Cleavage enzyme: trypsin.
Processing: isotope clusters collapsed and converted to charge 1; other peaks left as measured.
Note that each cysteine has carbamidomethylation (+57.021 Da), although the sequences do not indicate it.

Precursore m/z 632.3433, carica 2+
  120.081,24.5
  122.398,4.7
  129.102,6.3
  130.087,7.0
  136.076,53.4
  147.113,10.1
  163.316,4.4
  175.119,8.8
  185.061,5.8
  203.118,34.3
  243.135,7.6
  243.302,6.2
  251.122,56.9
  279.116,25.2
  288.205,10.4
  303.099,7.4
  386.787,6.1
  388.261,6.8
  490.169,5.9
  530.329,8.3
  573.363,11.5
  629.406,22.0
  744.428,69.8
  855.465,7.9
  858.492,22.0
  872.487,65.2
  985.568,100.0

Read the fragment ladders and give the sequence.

The precursor's neutral mass is 1262.672 Da, given m/z 632.3433 and charge 2+.

y ladder from the C-terminus, baseline water + proton = 19.018:
y1 175.119: +156.101 = R
y2 288.205: +113.086 = L/I
y4 530.329: +242.124 = a mass that would fit E + L/I, or K + N
y5 629.406: +99.077 = V
y6 744.428: +115.022 = D
y7 872.487: +128.059 = Q
y8 985.568: +113.081 = L/I
Gap between the last y ion and the whole peptide (MH+): 278.11 = a mass that would fit F + M

From these steps alone: [gap 278.11]LQDV[gap 242.124]LR. Any L could be I.

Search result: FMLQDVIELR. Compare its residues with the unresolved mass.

The gap of 278.11 is FM, calculated 278.109.
The gap of 242.124 is IE, calculated 242.127.
Its calculated mass is 1262.669 Da, and the precursor gives 1262.672.

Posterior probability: 99%
Fragment matches:
m/z 120.08: immonium F
m/z 175.12: y1
m/z 243.14: IE internal
m/z 251.12: a2
m/z 279.12: b2
m/z 288.21: y2
m/z 530.33: y4
m/z 629.41: y5
m/z 744.43: y6
m/z 855.47: y7-NH3
m/z 872.49: y7
m/z 985.57: y8